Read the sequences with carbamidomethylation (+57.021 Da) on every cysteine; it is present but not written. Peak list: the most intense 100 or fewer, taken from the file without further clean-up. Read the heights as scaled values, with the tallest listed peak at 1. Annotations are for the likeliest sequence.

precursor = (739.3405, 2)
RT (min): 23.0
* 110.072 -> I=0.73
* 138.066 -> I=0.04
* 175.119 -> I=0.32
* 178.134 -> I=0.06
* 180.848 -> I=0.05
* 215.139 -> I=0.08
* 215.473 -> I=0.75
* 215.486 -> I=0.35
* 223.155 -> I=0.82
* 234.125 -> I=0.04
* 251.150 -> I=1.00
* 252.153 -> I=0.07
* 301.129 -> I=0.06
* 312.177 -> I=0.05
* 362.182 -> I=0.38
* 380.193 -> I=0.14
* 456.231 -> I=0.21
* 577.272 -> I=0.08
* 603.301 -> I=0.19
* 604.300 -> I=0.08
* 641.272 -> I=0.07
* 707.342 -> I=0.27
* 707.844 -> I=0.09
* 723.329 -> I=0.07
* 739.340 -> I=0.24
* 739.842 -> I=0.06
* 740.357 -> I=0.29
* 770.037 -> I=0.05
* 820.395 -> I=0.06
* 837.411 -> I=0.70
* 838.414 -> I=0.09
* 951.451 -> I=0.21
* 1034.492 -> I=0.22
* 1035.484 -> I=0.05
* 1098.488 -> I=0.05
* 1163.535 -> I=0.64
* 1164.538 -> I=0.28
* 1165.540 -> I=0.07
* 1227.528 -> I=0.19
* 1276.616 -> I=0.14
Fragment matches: 175.12 = y1 +R; 312.18 = y2 +H; 456.23 = y4 +GS; 603.30 = y5 +F; 837.41 = y7 +PH; 951.45 = y8 +N; 1098.49 = y9 +M(ox); 1227.53 = y10 +E; 251.15 = b2 +HL; 380.19 = b3 +E; 641.27 = b5 +M(ox)N; 723.33 = y6-NH3; 1034.49 = y9-CH4SO; 1163.54 = y10-CH4SO; 1276.62 = y11-CH4SO; 362.18 = b3-H2O; 577.27 = b5-CH4SO; 223.16 = a2; 707.34 = parent-CH4SO++; 739.34 = parent++; 110.07 = immonium H; 252.15 = b2 iso1; 604.30 = y5 iso1; 707.84 = parent-CH4SO++ iso1; 739.84 = parent++ iso1; 838.41 = y7 iso1; 1164.54 = y10-CH4SO iso1; 1165.54 = y10-CH4SO iso2
ID: HLEM(ox)NPHFGSHR (high)
Chemical formula: C63H92N22O18S
Calculated mass: 1476.6681 Da
Error: -1.1 ppm
Explained intensity: 80%
Cleavages seen: 8 of 11
Precursor neutral mass: 1476.666 Da
Order not fixed by the main ion series: H1-L2, P6-H7, G9-S10

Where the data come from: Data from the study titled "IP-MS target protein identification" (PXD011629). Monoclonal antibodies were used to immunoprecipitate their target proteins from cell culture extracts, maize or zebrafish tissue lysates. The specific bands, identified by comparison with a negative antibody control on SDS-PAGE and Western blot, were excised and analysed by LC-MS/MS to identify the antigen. Experimental condition: material: SDS-PAGE gel band of immunoprecipitate; treatment: immunoprecipitation with monoclonal antibody; extract: antibody pull-down, in-gel digest. The proteins were cleaved with trypsin. Fragmentation technique: HCD.